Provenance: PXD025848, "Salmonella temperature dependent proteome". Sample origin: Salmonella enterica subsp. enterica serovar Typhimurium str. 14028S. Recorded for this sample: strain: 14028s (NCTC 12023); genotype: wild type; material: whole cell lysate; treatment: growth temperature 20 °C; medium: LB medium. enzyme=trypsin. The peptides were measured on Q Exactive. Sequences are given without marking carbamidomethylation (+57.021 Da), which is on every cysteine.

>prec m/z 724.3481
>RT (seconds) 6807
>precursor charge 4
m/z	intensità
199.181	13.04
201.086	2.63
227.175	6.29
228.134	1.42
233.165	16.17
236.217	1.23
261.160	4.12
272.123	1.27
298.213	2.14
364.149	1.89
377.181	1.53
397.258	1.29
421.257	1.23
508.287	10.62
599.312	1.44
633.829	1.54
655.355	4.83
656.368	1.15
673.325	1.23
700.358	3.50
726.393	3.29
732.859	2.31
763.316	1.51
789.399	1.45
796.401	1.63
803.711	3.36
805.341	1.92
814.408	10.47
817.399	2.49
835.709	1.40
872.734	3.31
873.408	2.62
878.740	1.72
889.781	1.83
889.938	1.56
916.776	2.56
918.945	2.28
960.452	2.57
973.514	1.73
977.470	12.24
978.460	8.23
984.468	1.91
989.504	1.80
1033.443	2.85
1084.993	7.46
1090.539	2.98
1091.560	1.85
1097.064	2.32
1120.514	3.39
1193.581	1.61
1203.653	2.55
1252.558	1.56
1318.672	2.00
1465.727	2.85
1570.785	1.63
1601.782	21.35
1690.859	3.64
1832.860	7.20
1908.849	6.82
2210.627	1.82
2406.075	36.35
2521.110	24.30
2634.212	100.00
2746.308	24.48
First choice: FLIDSRDTETDSRLEGMSDAFSVFR
Reliability: 0.90
Alternative assignments: none close
Mods: none
Theoretical neutral mass: 2893.3552 Da
Cleavages seen: 9 of 24
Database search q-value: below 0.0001
Order not fixed by the main ion series: F1-L2, S5-D11, S12-E15, G16-D19, V23-R25
Ion assignments: 233.165: a2, 261.160: b2, 421.257: y3, 508.287: y4, 655.355: y5, 726.393: y6, 878.740: y23(3+), 889.938: b15(2+), 1084.993: b19(2+), 1120.514: b20(2+), 1252.558: y22-17(2+), 1601.782: y14, 2406.075: y21, 2521.110: y22, 2634.212: y23
Probable second peptide in the scan: LLAEAGFTADKPLTFDLLYNTSDLHK/4 at m/z 724.13, with 227.175: b2, 298.213: b3, 397.258: y3, 599.312: y5, 700.358: y6, 814.408: y7, 977.470: y8, 1318.672: y11, 1465.727: y12, 1690.859: b16